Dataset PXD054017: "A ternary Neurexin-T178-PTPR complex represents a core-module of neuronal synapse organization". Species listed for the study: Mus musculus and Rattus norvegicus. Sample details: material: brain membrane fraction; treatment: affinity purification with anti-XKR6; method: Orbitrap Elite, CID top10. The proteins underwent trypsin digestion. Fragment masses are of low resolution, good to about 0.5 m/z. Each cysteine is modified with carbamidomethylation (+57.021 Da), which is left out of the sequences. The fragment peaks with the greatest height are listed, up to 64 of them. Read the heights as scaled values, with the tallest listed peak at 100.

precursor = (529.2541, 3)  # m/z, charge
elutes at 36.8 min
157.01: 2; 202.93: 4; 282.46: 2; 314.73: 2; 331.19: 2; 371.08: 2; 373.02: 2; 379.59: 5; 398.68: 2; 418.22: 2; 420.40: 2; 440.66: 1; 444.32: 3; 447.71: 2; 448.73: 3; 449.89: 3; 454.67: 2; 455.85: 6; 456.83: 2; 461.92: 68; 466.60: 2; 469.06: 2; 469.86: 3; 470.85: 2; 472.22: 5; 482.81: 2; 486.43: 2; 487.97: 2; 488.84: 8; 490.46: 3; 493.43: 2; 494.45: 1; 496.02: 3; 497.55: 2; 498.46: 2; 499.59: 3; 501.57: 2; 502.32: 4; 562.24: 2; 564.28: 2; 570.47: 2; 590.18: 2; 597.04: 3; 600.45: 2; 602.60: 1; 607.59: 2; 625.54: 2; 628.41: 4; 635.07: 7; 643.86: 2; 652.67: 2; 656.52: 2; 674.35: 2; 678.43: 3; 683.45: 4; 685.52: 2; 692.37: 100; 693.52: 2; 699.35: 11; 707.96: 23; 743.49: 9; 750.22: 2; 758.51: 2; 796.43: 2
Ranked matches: no confident match